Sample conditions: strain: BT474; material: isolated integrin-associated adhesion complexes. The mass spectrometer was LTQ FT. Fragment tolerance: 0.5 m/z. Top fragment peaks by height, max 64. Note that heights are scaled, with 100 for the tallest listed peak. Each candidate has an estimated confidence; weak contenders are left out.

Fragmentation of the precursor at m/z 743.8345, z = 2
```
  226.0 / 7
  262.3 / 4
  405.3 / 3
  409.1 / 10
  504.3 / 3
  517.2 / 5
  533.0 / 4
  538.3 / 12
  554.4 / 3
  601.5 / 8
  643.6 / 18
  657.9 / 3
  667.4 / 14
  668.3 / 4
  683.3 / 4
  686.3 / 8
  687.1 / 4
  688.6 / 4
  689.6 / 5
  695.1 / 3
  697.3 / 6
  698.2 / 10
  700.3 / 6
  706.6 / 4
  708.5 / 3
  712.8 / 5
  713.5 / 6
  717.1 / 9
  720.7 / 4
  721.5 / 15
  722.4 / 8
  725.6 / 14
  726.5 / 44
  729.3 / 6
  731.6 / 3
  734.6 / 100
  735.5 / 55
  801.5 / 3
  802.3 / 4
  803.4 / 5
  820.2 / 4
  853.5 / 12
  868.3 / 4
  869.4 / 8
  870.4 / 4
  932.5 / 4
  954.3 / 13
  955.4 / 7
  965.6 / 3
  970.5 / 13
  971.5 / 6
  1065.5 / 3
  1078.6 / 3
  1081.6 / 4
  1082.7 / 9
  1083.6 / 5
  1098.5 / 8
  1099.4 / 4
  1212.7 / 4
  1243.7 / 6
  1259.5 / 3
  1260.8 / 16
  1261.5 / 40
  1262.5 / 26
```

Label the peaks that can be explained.
b2 (226.0), y2 (262.3), y3 (409.1), b4 (517.2), y4 (538.3), y5 (667.4), y5 iso1 (668.3), y10-H2O++ (686.3), precursor-H2O++ (734.6), b6-H2O (802.3), b6-NH3 (803.4), y6 (869.4), y6 iso1 (870.4), b7-NH3 (932.5), y7 (970.5), y7 iso1 (971.5), b8 (1078.6), y8-NH3 (1081.6), y8 (1098.5), y8 iso1 (1099.4), y9-H2O (1243.7), y9 (1261.5), y9 iso1 (1262.5)

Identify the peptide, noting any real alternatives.
PQYQTW[Oxidation]EEFSR - fairly confident; else P[Oxidation]QYQTWEEFSR - doubtful

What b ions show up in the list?
b2, b4 and b8.

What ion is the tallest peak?
The peak at m/z 734.6 comes from precursor-H2O++, that is, the whole peptide after loss of water.